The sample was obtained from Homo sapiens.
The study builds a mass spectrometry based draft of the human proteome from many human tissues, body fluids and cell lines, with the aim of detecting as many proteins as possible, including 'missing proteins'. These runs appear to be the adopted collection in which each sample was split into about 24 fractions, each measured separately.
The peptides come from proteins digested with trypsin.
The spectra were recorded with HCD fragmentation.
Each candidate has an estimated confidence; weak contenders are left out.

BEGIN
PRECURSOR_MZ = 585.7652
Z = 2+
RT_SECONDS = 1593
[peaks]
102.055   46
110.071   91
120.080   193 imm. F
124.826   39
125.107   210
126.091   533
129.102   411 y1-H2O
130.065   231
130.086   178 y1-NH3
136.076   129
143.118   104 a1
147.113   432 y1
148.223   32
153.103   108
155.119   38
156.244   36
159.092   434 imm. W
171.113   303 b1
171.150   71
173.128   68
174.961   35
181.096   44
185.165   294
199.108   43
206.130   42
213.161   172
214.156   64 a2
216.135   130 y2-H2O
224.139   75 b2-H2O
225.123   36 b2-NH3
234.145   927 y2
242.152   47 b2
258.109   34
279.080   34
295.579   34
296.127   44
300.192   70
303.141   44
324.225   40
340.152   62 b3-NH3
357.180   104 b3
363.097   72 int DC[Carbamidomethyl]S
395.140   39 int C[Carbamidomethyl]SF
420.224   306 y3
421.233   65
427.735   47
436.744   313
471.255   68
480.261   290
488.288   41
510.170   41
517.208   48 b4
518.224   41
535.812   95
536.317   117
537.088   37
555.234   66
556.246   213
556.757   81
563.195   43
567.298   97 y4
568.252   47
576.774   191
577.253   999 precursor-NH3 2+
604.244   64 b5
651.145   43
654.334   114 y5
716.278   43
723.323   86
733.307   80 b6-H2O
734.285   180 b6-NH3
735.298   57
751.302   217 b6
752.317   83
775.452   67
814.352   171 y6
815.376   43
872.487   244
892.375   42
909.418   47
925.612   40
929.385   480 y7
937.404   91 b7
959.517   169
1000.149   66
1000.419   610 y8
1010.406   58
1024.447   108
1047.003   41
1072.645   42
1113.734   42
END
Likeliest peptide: [Acetyl]-KADC[Carbamidomethyl]SFWSK, high, 99%
Modified residues: acetylation on the N-terminus and carbamidomethylation on C4 | Molecular formula: C52H75N13O16S | Theoretical neutral mass: 1169.5175 Da | Precursor mass error: -1.4 ppm | Cleavages seen: 8 of 8 | Precursor neutral mass: 1169.516 Da